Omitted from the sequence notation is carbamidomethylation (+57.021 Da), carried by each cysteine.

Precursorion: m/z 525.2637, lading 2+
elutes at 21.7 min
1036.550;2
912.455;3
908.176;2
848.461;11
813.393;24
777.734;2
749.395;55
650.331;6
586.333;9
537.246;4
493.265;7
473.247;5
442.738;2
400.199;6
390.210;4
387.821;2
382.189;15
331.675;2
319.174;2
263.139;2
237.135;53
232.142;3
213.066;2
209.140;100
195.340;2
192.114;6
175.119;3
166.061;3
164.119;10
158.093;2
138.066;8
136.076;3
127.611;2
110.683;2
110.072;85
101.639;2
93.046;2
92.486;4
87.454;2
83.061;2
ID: HVYLM(ox)ASGR
How sure: 0.99
Mods: oxidation on M5; Monoisotopic mass: 1048.5124 Da; Error: +0.4 ppm; Share of listed intensity explained: 88%; Bonds covered: 8 of 8; Precursor neutral mass: 1048.513 Da
Labelled peaks:
mz,ion
175.119,y1
232.142,y2
319.174,y3
390.210,y4
537.246,y5
650.331,y6
813.393,y7
912.455,y8
237.135,b2
400.199,b3
158.093,y1-NH3
473.247,y5-CH4SO
586.333,y6-CH4SO
749.395,y7-CH4SO
848.461,y8-CH4SO
382.189,b3-H2O
209.140,a2
493.265,p-CH4SO²⁺
263.139,int(VY)
110.072,immonium H
136.076,immonium Y

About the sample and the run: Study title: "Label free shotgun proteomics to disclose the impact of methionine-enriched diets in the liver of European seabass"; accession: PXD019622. Species of origin: Dicentrarchus labrax. The sample: material: liver; time: 85 days of feeding. The sample was digested using trypsin. The data come from Q Exactive.